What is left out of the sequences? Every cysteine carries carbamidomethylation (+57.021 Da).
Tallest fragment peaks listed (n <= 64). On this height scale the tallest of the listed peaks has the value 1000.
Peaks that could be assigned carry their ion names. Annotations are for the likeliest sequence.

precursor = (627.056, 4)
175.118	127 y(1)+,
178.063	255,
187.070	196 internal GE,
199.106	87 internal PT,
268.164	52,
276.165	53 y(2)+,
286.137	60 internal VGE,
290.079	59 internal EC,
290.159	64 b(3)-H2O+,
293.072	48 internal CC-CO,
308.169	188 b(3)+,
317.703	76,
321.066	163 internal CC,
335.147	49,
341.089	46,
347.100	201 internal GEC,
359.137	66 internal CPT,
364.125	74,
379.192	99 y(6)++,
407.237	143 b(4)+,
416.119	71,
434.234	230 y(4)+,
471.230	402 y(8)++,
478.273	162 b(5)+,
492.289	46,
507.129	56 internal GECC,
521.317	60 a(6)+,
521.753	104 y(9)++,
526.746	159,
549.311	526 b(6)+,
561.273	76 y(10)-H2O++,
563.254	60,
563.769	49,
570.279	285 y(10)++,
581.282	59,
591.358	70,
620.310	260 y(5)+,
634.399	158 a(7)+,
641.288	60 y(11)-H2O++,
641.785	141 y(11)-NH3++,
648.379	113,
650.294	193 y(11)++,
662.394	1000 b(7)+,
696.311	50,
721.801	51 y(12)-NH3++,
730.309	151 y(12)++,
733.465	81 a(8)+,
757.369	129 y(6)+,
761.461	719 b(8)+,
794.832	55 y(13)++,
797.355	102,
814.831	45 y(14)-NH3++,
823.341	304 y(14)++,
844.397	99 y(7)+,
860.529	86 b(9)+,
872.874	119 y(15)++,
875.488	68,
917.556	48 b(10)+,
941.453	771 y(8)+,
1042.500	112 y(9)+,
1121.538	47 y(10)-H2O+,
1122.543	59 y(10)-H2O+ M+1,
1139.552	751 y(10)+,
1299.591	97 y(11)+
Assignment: GIHVAALVVGECCPTPSHWSATR (confidence 99%)
Mods: only the fixed ones; Theoretical neutral mass: 2504.2053 Da; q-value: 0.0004; From protein: Multifunctional protein CAD (CAD, P27708); Taxon: Homo sapiens; Measured neutral mass: 2504.195 Da

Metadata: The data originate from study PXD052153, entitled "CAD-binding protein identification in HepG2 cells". Organism of origin: Homo sapiens. Experimental condition: strain: HepG2; material: cell lysate; genotype: stable expression of FLAG-tagged CAD; treatment: pull-down with bait FLAG-CAD; extract: anti-FLAG M2 affinity purification, on-bead tryptic digest. Digestion of the proteins employed trypsin. For these measurements the instrument was Q Exactive and fragmentation was done by HCD.